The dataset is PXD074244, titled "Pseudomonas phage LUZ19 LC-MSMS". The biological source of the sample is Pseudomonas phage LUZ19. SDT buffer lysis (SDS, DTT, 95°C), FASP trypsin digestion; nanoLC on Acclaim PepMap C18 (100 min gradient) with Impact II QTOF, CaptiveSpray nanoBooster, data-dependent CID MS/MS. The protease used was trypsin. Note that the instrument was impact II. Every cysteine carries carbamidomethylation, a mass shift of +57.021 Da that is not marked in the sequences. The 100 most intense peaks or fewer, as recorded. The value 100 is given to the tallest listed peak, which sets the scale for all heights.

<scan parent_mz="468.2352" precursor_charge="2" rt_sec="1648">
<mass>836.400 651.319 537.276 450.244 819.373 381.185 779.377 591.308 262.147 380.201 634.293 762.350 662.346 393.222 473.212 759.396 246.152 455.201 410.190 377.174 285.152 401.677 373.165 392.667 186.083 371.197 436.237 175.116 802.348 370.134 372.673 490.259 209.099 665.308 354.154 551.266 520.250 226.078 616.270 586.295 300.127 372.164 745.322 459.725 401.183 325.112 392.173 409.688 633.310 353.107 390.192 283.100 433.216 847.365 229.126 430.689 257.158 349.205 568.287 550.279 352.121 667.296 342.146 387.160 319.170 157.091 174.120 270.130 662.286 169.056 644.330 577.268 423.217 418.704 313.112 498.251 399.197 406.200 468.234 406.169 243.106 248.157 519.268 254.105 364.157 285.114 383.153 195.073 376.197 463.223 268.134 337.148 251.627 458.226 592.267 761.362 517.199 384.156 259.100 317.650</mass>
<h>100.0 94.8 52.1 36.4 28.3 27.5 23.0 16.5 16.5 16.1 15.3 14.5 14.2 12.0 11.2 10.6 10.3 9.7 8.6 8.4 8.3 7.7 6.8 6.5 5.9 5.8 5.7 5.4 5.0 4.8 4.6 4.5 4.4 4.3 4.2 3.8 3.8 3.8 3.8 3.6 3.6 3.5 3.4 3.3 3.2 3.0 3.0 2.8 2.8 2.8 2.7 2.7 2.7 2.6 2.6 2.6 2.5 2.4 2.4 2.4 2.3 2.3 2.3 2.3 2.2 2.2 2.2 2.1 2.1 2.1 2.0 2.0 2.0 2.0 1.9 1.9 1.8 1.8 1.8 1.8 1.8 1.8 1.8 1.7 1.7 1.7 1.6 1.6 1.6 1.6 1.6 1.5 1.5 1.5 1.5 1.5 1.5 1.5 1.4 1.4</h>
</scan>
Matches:
1. VGQNSGFAR (confidence 99%)
Elemental formula: C39H62N14O13 | Theoretical neutral mass: 934.4621 Da | Cleavages seen: 8 of 8 | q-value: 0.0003 | Protein match: Internal virion protein (gp37, A9J7C5) | Location: 1172-1180 | Species: Pseudomonas phage | Measured neutral mass: 934.456 Da
Fragment matches: {"175.116": "y1", "229.126": "y2-NH3", "243.106": "internal-QN", "246.152": "y2", "257.158": "a3", "285.152": "b3", "300.127": "internal-GQN", "317.650": "y6-NH3²⁺", "376.197": "y3-NH3", "381.185": "b4-H2O", "387.160": "internal-GQNS", "390.192": "y7²⁺", "393.222": "y3", "399.197": "b4", "406.169": "internal-NSGF", "410.190": "y8-NH3²⁺", "418.704": "y8²⁺", "433.216": "y4-NH3", "450.244": "y4", "459.725": "precursor-NH3²⁺", "468.234": "precursor²⁺", "519.268": "y5-H2O", "520.250": "y5-NH3", "537.276": "y5", "633.310": "y6-H2O", "634.293": "y6-NH3", "651.319": "y6", "761.362": "b8", "762.350": "y7-NH3", "779.377": "y7", "819.373": "y8-NH3", "836.400": "y8"}